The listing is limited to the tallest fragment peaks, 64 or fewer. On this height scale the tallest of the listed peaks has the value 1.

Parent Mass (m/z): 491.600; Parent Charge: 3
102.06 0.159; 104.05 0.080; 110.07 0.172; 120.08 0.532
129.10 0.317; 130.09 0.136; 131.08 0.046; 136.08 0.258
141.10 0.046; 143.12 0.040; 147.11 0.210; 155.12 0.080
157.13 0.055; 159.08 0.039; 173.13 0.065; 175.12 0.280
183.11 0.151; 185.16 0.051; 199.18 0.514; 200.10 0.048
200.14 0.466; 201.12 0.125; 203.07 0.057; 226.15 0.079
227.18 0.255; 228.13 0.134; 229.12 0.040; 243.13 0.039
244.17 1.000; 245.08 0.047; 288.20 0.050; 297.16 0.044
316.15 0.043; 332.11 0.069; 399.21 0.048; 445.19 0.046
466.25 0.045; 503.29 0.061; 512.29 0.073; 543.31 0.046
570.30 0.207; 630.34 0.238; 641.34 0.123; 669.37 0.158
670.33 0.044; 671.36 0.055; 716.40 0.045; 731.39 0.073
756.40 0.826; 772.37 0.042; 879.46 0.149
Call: ILISDEATSALDPK, near certain, 99%
PTMs: none
Elemental formula: C64H109N15O24
Calculated monoisotopic mass: 1471.7770 Da
Matched intensity: 40%
Cleavages seen: 7 of 13
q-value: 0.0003
Measured neutral mass: 1471.778 Da
Fragment assignments:
102.06 → Imm-E
129.10 → y1-H2O
130.09 → y1-NH3
147.11 → y1
199.18 → a2
226.15 → y2-H2O
227.18 → b2
244.17 → y2
316.15 → int(ISD)
332.11 → int(SDE)
445.19 → int(ISDE)
543.31 → y5
630.34 → y6
671.36 → b6
731.39 → y7

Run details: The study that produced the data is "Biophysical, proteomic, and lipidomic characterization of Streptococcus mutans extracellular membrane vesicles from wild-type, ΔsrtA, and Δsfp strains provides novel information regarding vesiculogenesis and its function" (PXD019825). The sample originates from Streptococcus mutans serotype C. Experimental condition: material: cytoplasmic membrane; medium: Terleckyj defined medium; genotype: srtA deletion. The protease used was trypsin. Recorded on Q Exactive HF.